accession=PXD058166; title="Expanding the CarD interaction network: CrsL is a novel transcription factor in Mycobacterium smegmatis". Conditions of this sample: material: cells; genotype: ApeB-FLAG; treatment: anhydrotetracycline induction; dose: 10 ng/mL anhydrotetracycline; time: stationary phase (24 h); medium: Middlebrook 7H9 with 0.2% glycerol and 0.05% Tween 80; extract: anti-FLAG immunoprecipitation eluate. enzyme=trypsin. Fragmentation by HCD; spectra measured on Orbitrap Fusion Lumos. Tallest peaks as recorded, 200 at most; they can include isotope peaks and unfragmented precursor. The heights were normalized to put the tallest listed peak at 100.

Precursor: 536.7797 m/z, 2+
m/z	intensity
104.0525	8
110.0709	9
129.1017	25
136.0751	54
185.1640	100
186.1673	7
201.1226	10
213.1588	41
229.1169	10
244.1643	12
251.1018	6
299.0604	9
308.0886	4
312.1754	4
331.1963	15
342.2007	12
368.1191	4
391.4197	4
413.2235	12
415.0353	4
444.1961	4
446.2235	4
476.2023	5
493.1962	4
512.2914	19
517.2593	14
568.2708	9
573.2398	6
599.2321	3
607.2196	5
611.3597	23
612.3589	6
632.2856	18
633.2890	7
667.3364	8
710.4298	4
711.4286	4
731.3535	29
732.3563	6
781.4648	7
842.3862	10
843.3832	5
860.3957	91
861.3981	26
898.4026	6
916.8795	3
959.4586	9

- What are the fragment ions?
  244.1643: y2 +PK
331.1963: y3 +S
446.2235: y4 +D
517.2593: y5 +A
632.2856: y6 +D
731.3535: y7 +V
860.3957: y8 +E
959.4586: y9 +V
213.1588: b2 +IV
342.2007: b3 +E
129.1017: y1-H2O
842.3862: y8-H2O
185.1640: a2
201.1226: VE-CO internal
229.1169: VE internal
186.1673: a2+i
633.2890: y6+i
732.3563: y7+i
843.3832: y8-H2O+i
861.3981: y8+i

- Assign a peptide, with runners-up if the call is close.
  {"IVEVDADSPK": "99%"}

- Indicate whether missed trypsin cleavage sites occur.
  There are none.

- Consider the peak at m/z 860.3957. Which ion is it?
  m/z 860.3957 is due to y8, that is, the last 8 residues (EVDADSPK), charge 1+.